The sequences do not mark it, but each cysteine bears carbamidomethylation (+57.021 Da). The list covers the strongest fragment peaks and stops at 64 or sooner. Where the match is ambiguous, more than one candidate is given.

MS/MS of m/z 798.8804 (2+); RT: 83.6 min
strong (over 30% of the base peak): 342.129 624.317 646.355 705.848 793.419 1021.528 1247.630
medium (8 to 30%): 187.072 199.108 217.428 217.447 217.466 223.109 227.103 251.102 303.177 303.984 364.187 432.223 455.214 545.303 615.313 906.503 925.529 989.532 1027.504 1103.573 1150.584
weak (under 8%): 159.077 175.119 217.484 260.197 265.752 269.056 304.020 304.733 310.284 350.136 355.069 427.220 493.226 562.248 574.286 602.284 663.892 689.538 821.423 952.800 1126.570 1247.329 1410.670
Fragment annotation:
a(2): 159.077
y(1): 175.119
b(2): 187.072
internal PE-CO: 199.108
internal PE: 227.103
y(2): 303.177
internal PED: 342.129
b(3): 350.136
y(3): 432.223
internal PEDL: 455.214
y(4): 545.303
internal PEDLF: 602.284
y(10)-H2O++: 615.313
y(10)++: 624.317
y(5): 646.355
y(11)++: 705.848
y(6): 793.419
y(7): 906.503
y(8): 1021.528
y(9): 1150.584
y(10): 1247.630
y(11): 1410.670
Sequence: GEYPEDLFTLEQR [99%]
Modified residues: none
Formula: C71H105N17O25
Monoisotopic mass: 1595.7468 Da
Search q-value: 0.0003
Protein: Sodium/potassium/calcium exchanger 2-like isoform X1 (slc24a2, A0AC58JFG3)
Position in protein: 115-127
Residues whose order the peaks leave open: G1-E2

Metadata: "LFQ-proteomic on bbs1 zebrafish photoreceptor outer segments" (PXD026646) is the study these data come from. Species of origin: Danio rerio. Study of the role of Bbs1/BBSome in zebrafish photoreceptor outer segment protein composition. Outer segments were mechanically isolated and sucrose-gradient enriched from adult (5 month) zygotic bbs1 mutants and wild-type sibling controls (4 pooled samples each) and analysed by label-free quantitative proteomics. The sample: material: photoreceptor outer segments (retina); genotype: wild type sibling; time: adult, 5 months; extract: sucrose gradient enriched outer segments. Cleavage enzyme: trypsin. Measured on Q Exactive HF (HCD).